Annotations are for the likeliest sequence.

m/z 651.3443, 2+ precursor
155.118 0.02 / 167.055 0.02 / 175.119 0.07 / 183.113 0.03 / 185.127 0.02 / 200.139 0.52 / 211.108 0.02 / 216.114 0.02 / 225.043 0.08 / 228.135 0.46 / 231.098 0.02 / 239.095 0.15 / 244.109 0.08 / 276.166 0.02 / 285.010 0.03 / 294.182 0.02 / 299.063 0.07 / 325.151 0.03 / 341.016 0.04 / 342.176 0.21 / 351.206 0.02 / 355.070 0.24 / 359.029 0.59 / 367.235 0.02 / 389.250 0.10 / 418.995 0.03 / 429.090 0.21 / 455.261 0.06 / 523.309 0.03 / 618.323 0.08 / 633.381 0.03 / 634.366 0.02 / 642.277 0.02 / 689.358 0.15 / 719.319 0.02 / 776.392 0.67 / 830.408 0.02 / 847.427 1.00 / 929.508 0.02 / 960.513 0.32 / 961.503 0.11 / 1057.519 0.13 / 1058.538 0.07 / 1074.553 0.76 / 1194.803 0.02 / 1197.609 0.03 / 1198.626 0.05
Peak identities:
175.119	y1 +R
276.166	y2 +T
389.250	y3 +I
618.323	y5 +ND
689.358	y6 +A
776.392	y7 +S
847.427	y8 +A
960.513	y9 +L
1074.553	y10 +N
228.135	b2 +NL
342.176	b3 +N
455.261	b4 +L
830.408	y8-NH3
1057.519	y10-NH3
211.108	b2-NH3
325.151	b3-NH3
200.139	a2
185.127	LA internal
Likeliest peptide: NLNLASANDITR (0.99)
Monoisotopic mass: 1300.6735 Da
Precursor error: +0.4 ppm
Intensity explained: 69%
Backbone bonds with an ion: 9 of 11
Neutral mass: 1300.674 Da

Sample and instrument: Species in the dataset: Spodoptera frugiperda and Trichoplusia ni. The sample: strain: High Five; material: cells; extract: tryptic peptides, high pH reversed-phase prefractionated; method: MaxQuant Andromeda peak list, HCD FTMS. The protease used was trypsin. The software merged each recognised isotope cluster into one peak at charge 1.